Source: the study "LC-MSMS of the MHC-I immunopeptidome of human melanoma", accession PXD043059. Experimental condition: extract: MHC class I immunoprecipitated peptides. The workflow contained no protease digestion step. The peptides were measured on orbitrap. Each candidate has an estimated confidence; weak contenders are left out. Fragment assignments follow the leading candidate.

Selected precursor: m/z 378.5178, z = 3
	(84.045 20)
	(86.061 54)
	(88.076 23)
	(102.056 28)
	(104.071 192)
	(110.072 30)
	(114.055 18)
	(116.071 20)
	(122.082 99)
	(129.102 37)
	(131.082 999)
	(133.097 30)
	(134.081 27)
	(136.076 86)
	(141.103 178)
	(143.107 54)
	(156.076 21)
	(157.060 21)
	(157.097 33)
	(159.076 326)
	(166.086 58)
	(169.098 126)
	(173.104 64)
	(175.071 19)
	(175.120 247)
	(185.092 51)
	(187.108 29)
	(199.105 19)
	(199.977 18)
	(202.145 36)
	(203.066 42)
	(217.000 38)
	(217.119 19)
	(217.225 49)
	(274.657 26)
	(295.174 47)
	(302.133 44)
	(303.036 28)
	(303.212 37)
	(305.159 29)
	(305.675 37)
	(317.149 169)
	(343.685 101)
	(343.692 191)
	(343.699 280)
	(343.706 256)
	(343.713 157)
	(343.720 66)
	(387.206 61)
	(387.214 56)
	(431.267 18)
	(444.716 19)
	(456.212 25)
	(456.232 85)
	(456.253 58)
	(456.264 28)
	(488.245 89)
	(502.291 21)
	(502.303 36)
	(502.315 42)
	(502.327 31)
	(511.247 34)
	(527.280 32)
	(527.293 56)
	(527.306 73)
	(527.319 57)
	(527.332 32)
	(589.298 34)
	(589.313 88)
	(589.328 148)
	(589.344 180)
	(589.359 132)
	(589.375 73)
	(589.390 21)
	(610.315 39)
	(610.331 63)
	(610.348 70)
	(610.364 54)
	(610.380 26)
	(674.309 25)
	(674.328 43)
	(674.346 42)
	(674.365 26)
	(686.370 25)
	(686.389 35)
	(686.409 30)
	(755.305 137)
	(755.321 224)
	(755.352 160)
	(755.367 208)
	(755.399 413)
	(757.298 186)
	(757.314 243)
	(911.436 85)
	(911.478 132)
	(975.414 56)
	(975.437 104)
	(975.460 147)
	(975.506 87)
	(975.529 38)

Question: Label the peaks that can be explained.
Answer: 175.120 is y1 | 303.212 is y2 | 527.306 is y4 | 674.346 is y5 | 387.206 is y6^2 | 444.716 is y7^2 | 975.460 is y8 | 488.245 is y8^2 | 159.076 is b2 | 755.399 is y6-H2O | 131.082 is a2 | 302.133 is internal SDV | 110.072 is Imm-H

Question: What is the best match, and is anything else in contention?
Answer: SASDVM[Oxidation]SHKR
Reliability: very strong, 99%

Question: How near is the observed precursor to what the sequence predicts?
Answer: The error is +1.8 ppm relative to the theoretical m/z of 378.5171.

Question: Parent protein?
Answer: Rab11 family-interacting protein 1 (RAB11FIP1, Q6WKZ4), residues 268 to 277.